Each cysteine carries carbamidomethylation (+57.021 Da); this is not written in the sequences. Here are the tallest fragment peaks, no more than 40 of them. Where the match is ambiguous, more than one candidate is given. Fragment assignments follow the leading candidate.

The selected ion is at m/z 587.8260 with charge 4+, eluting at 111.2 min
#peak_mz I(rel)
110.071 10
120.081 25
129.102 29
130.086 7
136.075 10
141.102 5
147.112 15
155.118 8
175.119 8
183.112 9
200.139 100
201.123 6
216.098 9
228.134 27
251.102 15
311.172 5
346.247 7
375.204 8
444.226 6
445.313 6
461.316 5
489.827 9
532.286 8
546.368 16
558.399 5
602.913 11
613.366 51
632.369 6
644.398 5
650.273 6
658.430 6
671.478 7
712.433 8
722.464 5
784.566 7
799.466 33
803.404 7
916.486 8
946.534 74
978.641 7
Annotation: 129.10 = y(1)-H2O | 546.37 = y(10) 2+ | 147.11 = y(1) | 602.91 = y(11) 2+ | 110.07 = immonium H | 489.83 = y(9) 2+ | 183.11 = b(2)-H2O | 130.09 = y(1)-NH3 | 346.25 = y(3) | 978.64 = y(9) | 784.57 = y(7) | 671.48 = y(6) | 658.43 = y(12)-NH3 2+ | 445.31 = y(4) | 201.12 = b(2) | 311.17 = b(3)-H2O | 558.40 = y(5) | 722.46 = y(13)-NH3 2+ | 461.32 = y(8) 2+
Candidate: ISQAEEDDQQLLGHLLLVAKK
Probability: 99%
Alternatives: none close
Modifications: none
Precursor error: +0.1 ppm
Share of listed intensity explained: 29%
Cleavages seen: 11 of 20
From protein: Adenosine 5'-monophosphoramidase HINT2 (Hint2, Q9D0S9)
Position in protein: 100-120
Organism: Mus musculus
Residues whose order the peaks leave open: I1-S2, Q3-Q10, A19-K20
Likely also present: NIFSVPEIVR (2+), giving 175.12 = y(1) | 228.13 = b(2) | 375.20 = b(3) | 613.37 = y(5) | 712.43 = y(6) | 799.47 = y(7) | 946.53 = y(8)

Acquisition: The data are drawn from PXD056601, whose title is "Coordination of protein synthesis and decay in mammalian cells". Sample species: Mus musculus. The protease used was trypsin. Acquired on Orbitrap Exploris 480 with HCD.